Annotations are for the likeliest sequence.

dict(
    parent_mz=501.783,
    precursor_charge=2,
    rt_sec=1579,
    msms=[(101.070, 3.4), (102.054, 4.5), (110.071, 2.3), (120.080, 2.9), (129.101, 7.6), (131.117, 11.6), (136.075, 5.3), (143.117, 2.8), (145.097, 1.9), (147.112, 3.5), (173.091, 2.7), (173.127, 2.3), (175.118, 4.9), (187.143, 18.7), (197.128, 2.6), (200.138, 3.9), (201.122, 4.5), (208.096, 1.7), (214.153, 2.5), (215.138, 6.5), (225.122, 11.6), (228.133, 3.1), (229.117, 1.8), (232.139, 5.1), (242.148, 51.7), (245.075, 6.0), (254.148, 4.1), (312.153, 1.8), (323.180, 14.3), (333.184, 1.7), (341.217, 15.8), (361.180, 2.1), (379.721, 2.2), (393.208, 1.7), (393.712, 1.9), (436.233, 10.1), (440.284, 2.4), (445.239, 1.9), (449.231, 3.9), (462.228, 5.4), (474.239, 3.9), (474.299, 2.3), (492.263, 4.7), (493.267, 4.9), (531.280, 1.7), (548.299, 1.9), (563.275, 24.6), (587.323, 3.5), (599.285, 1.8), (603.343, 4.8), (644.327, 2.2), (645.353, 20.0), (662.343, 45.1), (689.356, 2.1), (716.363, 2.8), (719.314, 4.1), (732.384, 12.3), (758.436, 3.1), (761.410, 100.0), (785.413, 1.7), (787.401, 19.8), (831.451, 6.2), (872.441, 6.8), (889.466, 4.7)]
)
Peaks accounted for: {"175.118": "y1", "232.139": "y2", "361.180": "y3", "462.228": "y4", "563.275": "y5", "662.343": "y6", "761.410": "y7", "889.466": "y8", "445.239": "y8^2", "242.148": "b2", "341.217": "b3", "440.284": "b4", "644.327": "y6-H2O", "872.441": "y8-NH3", "436.233": "y8-H2O^2", "225.122": "b2-NH3", "214.153": "a2", "493.267": "precursor-NH3^2", "173.127": "int(VT-CO)", "200.138": "int(QV-CO)", "201.122": "int(VT)", "228.133": "int(QV)", "101.070": "immonium Q", "102.054": "immonium E"}
What it could be:
* IQVVTTEGR | 99%
Mods: none
Molecular formula: C42H75N13O15
Monoisotopic mass: 1001.5506 Da
Intensity explained: 61%
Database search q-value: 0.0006
Precursor neutral mass: 1001.551 Da
Termini: one end was not made by the enzyme
Residues the ladder does not order: none

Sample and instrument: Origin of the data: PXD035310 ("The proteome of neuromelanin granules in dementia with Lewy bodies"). The sample was sourced from Homo sapiens. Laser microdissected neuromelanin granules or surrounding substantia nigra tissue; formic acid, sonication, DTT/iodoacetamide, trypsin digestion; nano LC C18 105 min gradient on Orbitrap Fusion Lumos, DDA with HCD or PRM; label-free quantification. Cleavage enzyme: trypsin. Spectra were recorded on Orbitrap Fusion Lumos using HCD fragmentation.